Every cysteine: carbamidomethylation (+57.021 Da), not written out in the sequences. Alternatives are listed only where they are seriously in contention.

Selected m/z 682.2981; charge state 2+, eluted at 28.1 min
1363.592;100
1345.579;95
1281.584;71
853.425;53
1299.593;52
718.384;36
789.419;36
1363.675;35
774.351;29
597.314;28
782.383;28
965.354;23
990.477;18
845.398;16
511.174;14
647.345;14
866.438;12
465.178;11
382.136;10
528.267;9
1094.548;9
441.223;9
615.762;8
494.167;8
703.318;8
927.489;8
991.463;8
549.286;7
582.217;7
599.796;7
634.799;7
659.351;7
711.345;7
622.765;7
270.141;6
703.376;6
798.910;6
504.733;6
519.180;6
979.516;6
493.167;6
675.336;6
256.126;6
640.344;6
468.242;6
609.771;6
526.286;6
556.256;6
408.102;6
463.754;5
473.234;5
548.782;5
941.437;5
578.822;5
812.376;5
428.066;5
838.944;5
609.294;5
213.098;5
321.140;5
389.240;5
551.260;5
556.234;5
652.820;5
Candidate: EDEHAAM(ox)FLER (90%)
Chemical formula: C57H86N16O21S
Monoisotopic mass: 1362.5874 Da
Precursor mass error: -4.2 ppm
Share of listed intensity explained: 35%
Bonds covered: 4 of 10
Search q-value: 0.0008
Protein match: ferroxidase (cp, A0A1S3KL83)
Order not fixed by the main ion series: E1-E3, M7-R11
Assigned peaks:
711.345 y5
782.383 y6
853.425 y7
990.477 y8
511.174 b4
582.217 b5
647.345 y5-CH4SO
718.384 y6-CH4SO
789.419 y7-CH4SO
551.260 y9-H2O^2
493.167 b4-H2O
465.178 b8-H2O^2
1363.592 precursor

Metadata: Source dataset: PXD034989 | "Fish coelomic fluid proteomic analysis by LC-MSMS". Proteins were proteolysed with trypsin. The peptides were measured on timsTOF Pro.